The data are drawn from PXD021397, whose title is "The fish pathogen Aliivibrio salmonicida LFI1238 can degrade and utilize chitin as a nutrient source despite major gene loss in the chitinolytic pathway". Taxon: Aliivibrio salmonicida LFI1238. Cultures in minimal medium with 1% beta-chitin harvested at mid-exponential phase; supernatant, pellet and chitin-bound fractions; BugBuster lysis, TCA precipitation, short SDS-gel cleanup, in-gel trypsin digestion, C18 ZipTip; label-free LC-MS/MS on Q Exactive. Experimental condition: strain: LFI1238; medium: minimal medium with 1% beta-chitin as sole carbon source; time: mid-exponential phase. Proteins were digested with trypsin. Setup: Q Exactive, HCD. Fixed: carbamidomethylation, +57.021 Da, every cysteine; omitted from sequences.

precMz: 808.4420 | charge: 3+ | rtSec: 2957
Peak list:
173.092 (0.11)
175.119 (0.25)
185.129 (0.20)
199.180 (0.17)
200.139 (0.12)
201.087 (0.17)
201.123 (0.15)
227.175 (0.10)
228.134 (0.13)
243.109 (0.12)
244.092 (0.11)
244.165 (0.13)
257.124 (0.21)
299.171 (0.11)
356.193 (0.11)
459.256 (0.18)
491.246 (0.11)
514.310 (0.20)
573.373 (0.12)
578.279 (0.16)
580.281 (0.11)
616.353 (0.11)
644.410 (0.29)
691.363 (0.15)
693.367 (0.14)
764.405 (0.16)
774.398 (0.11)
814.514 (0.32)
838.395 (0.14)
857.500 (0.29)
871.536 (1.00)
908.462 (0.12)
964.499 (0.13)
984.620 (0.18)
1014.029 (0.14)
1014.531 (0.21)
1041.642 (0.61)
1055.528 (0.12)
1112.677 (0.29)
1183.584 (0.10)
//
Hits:
* LSQHNLASGFQQAGLGGLATALLR | near certain
Molecular formula: C106H175N33O32
Theoretical neutral mass: 2422.3081 Da
Precursor mass error: -1.6 ppm
Bonds covered: 15 of 23
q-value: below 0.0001
Taxon: Aliivibrio salmonicida
Neutral mass: 2422.304 Da
Ion assignments:
internal-AT 173.092
y1 175.119
internal-LA 185.129
internal-LL-CO 199.180
internal-NL-CO 200.139
b2 201.123
internal-LL 227.175
internal-NL 228.134
internal-QQ 257.124
internal-NLA 299.171
y5 573.373
b5 580.281
y6 644.410
b6 693.367
b7 764.405
y8 814.514
y9 871.536
b9 908.462
y10 984.620
y11 1041.642
b10 1055.528
y12 1112.677
b11 1183.584
Probable second peptide in the scan: AEAGDVANAILDGTDAVM(+15.99)LSGESAK (3+, m/z 807.72): b2 201.087, y5 491.246, y6 578.279, y7 691.363, y8 838.395